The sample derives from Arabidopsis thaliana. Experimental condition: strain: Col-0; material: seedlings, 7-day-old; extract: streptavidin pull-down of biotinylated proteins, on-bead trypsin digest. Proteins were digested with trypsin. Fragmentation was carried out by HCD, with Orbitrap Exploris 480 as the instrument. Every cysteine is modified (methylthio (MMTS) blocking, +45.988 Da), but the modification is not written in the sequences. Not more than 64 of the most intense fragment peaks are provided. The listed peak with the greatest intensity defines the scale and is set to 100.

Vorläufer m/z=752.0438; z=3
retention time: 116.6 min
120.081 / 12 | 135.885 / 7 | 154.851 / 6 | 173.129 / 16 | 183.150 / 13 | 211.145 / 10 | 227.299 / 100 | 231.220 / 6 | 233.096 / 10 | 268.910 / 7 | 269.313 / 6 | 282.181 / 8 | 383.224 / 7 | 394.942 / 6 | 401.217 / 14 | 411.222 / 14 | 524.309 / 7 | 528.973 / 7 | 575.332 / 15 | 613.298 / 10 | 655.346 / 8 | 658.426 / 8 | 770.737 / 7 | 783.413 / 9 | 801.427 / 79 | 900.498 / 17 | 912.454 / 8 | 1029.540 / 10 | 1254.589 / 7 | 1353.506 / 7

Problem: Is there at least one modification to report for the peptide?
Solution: Modifications to report: none.

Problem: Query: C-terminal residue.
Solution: Arginine, i.e. R.

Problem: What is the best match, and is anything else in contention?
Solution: {"PLAELMQEANQEVPEWLTR": "99%"}

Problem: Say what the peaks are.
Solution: 183.150 is a2, 211.145 is b2, 282.181 is b3, 401.217 is y6^2, 411.222 is b4, 524.309 is b5, 575.332 is y4, 655.346 is b6, 783.413 is b7, 801.427 is y6, 900.498 is y7, 912.454 is b8, 1029.540 is y8

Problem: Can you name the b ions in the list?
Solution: b2, b3, b4, b5, b6, b7 and b8.

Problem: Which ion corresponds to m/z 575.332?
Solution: m/z: 575.332 | Ion: y4 | Description: the last 4 residues (WLTR), charge 1+